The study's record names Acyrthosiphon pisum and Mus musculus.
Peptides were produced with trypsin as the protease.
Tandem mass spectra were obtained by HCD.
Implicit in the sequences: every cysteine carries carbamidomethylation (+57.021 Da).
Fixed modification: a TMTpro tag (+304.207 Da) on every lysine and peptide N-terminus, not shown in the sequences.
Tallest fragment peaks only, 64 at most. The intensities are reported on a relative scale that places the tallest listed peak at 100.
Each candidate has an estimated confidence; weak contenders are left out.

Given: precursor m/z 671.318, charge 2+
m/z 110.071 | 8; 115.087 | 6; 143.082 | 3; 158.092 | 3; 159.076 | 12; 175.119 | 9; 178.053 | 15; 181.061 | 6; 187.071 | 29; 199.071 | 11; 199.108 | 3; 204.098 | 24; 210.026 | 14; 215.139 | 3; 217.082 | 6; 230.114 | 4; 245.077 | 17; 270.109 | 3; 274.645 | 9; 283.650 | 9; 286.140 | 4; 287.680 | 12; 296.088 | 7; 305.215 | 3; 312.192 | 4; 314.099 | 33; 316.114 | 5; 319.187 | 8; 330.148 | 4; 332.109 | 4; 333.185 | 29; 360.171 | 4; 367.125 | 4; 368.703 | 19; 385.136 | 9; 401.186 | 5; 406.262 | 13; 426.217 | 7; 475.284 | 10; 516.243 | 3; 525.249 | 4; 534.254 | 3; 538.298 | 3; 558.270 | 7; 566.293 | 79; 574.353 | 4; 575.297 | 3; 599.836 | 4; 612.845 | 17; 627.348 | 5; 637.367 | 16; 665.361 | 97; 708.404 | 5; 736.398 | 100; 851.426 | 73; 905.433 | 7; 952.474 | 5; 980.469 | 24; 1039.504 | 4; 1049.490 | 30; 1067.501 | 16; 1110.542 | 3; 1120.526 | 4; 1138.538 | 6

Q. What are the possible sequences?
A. {"TCVADESAAN": 0.99}

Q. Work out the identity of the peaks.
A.
* 204.098 = y2
* 406.262 = b1
* 566.293 = b2
* 665.361 = b3
* 736.398 = b4
* 851.426 = b5
* 980.469 = b6
* 1067.501 = b7
* 1138.538 = b8
* 187.071 = y2-NH3
* 1049.490 = b7-H2O
* 1120.526 = b8-H2O
* 538.298 = a2
* 637.367 = a3
* 708.404 = a4
* 952.474 = a6
* 1039.504 = a7
* 1110.542 = a8
* 115.087 = int(AA-CO)
* 143.082 = int(AA)
* 159.076 = int(SA)
* 199.071 = int(ES-H2O)
* 217.082 = int(ES)
* 230.114 = int(SAA)
* 245.077 = int(DE)
* 286.140 = int(VAD)
* 314.099 = int(DES-H2O)
* 316.114 = int(ADE)
* 332.109 = int(DES)
* 305.215 = tag ion

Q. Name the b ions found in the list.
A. b1, b2, b3, b4, b5, b6, b7 and b8.

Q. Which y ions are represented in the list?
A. y2.